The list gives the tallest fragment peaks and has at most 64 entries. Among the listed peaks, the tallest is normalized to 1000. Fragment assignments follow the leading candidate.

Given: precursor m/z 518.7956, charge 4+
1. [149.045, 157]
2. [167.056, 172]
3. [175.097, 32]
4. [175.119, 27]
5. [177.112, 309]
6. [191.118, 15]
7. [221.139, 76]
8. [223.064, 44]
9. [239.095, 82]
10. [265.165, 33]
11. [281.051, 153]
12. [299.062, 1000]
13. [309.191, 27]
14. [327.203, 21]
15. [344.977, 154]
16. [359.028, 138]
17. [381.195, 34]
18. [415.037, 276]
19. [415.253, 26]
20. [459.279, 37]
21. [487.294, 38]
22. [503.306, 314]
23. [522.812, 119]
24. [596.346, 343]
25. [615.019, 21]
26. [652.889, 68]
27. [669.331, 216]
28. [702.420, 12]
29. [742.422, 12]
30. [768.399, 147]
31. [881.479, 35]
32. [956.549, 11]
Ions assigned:
ion	m/z
y1	175.119
y8(2+)	487.294
y9(2+)	522.812
y10(2+)	596.346
y16(3+)	615.019
y11(2+)	652.889
b6	669.331
y12(2+)	702.420
y6-17	742.422
b7	768.399
b8	881.479
y8-17	956.549
Leading candidate: TQRPADVIFATIRELVSR
Probability correct: 90%
Close rivals: -
PTMs: none | Theoretical neutral mass: 2071.1538 Da | Mass error: -0.3 ppm | Species: Mus musculus | Stretches of unproven order: T1-Q2, R3-D6, T11-S17

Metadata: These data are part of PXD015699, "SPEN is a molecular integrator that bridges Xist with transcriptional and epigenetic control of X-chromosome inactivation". The sample analysed here came from Mus musculus. Sample conditions: material: nuclear extract; extract: GFP-trap immunoprecipitate. The proteins underwent trypsin digestion. Fragment spectra were generated by HCD and measured on Q Exactive HF-X.